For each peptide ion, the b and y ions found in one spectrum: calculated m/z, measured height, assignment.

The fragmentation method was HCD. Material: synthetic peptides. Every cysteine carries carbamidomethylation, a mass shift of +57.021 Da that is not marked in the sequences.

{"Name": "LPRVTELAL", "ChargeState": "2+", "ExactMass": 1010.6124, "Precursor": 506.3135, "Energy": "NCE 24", "mz": [809.488,880.525,203.139,440.766,132.102,696.404,405.248,348.706,898.536,316.223,449.771,567.361,367.245,466.314,801.483], "intensity": [1.000,0.920,0.600,0.530,0.500,0.430,0.340,0.120,0.050,0.040,0.040,0.040,0.020,0.020,0.020], "ann": ["b7","b8","y2","b8 2+","y1","b6","b7 2+","b6 2+","y8","y3","y8 2+","b5","b3","b4","y7"]}

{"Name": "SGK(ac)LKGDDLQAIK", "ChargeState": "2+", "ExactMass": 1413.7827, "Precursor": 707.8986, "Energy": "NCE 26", "mz": [315.166,859.452,578.304,987.547,542.785,1155.600,147.113,428.250,843.421,572.377,1100.631,635.872,260.197,331.234,1268.684,728.394,687.404,1084.563,956.505,664.383,634.846,802.430,478.756,494.277,550.819,556.345,613.367,459.293], "intensity": [1.000,0.960,0.650,0.630,0.480,0.440,0.370,0.360,0.360,0.340,0.330,0.300,0.260,0.260,0.260,0.160,0.140,0.140,0.130,0.110,0.090,0.080,0.060,0.060,0.060,0.060,0.060,0.030], "ann": ["b3","y8","b11 2+","y9","b10 2+","b11","y1","b4","b8","y5","y10","y11 2+","y2","y3","b12","b7","y6","b10","b9","y12 2+","b12 2+","y7","b9 2+","y9 2+","y10 2+","b5","b6","y4"]}

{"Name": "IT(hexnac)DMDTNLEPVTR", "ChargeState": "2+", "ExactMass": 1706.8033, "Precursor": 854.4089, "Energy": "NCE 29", "mz": [472.288,929.505,601.330,1044.532,1290.599,828.457,714.414,1175.573,276.167,175.119], "intensity": [1.000,0.460,0.440,0.370,0.250,0.240,0.200,0.190,0.090,0.050], "ann": ["y4","y8","y5","y9","y11","y7","y6","y10","y2","y1"]}

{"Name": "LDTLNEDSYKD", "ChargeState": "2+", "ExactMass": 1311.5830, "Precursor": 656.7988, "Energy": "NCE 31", "mz": [870.348,229.118,1084.479,330.166,1199.506,983.432,262.140,627.262,756.305,512.235,425.203,801.362], "intensity": [1.000,0.610,0.590,0.540,0.450,0.360,0.340,0.260,0.230,0.210,0.110,0.040], "ann": ["y7","b2","y9","b3","y10","y8","y2","y5","y6","y4","y3","b7"]}

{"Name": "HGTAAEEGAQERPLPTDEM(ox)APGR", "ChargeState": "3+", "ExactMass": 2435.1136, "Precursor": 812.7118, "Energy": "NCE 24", "mz": [195.088,1121.524,1150.035,880.914], "intensity": [1.000,1.000,1.000,0.500], "ann": ["b2","y21 2+","y22 2+","b17 2+"]}

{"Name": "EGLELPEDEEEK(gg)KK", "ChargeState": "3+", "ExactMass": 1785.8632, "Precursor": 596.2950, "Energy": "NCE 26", "mz": [623.302,679.844,744.365,187.071,300.155,510.254,574.775,800.907,829.418,1019.500,429.198,1245.596], "intensity": [1.000,0.280,0.130,0.020,0.020,0.020,0.020,0.020,0.020,0.020,0.010,0.010], "ann": ["y9 2+","y10 2+","y11 2+","b2","b3","y7 2+","y8 2+","y12 2+","y13 2+","y7","b4","y9"]}

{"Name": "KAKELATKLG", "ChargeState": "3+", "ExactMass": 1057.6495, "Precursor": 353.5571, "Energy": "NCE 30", "mz": [418.266,489.303,317.218,200.139,189.123,465.785,731.430,742.446,430.266,457.277,602.387,328.234,245.155,229.142,285.684,371.727,570.361,641.398], "intensity": [1.000,0.800,0.600,0.560,0.360,0.320,0.200,0.200,0.160,0.160,0.160,0.120,0.080,0.040,0.040,0.040,0.040,0.040], "ann": ["y4","y5","y3","b2","y2","y9 2+","y7","b7","y8 2+","b4","y6","b3","y5 2+","b4 2+","b5 2+","b7 2+","b5","b6"]}

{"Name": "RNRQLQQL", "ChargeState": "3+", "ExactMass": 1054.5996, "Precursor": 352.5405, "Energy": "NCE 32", "mz": [334.701,398.730,278.159,132.102,214.130,427.252,462.760], "intensity": [1.000,0.800,0.790,0.350,0.200,0.130,0.100], "ann": ["b5 2+","b6 2+","b4 2+","y1","b3 2+","b3","b7 2+"]}

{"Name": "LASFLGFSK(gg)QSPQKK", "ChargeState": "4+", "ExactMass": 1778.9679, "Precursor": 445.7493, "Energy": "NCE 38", "mz": [500.319,587.351,185.128,624.838,522.793,275.208,715.410,147.113,272.160,1044.580,681.380,596.328,957.548,479.277,403.266,1248.670,419.229,1191.648], "intensity": [1.000,0.780,0.660,0.590,0.550,0.540,0.450,0.430,0.350,0.350,0.280,0.270,0.210,0.170,0.120,0.100,0.070,0.050], "ann": ["y4","y5","b2","y10 2+","y8 2+","y2","y6","y1","b3","y8","y11 2+","y9 2+","y7","y7 2+","y3","y10","b4","y9"]}